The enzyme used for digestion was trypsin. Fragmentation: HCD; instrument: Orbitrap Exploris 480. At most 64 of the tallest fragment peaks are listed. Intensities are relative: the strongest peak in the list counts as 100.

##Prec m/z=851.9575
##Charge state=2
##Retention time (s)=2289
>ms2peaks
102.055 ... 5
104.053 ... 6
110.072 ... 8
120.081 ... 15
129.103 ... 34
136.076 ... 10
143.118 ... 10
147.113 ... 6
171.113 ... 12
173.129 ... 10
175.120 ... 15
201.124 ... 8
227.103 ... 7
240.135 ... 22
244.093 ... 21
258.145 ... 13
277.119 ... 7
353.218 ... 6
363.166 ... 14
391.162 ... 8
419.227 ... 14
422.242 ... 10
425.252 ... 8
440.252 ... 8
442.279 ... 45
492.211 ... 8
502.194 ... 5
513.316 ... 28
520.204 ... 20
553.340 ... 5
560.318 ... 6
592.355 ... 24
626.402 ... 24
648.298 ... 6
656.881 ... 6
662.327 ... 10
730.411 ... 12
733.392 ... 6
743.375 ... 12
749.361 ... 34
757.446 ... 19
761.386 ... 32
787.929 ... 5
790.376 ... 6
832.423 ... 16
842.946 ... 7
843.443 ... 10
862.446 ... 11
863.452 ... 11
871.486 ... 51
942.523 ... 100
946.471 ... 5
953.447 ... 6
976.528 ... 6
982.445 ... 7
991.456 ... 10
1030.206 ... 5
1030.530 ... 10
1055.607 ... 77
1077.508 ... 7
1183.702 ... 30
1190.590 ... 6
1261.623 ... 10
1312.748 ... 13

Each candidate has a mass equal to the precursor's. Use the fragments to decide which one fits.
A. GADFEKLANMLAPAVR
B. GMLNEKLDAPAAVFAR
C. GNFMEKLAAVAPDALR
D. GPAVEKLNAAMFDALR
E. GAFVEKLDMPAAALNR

The peptide is GADFEKLANMLAPAVR (A).

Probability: 99%
What each peak is: {"y1": 175.120, "y4": 442.279, "y5": 513.316, "y6": 626.402, "y7": 757.446, "y8": 871.486, "y9": 942.523, "y10": 1055.607, "y11": 1183.702, "y11++": 592.355, "y12": 1312.748, "y12++": 656.881, "y13++": 730.411, "y14++": 787.929, "b3": 244.093, "b4": 391.162, "b5": 520.204, "b6": 648.298, "b7": 761.386, "b8": 832.423, "b9": 946.471, "b10": 1077.508, "b11": 1190.590, "b12": 1261.623, "y4-NH3": 425.252, "b5-H2O": 502.194, "b7-H2O": 743.375, "a4": 363.166, "a5": 492.211, "a7": 733.392, "prec-H2O++": 842.946, "prec-NH3++": 843.443, "int. AV-CO": 143.118, "int. AV": 171.113, "int. APA": 240.135, "int. EK": 258.145, "int. FE": 277.119, "int. LAPA": 353.218, "E immonium": 102.055, "M immonium": 104.053, "F immonium": 120.081}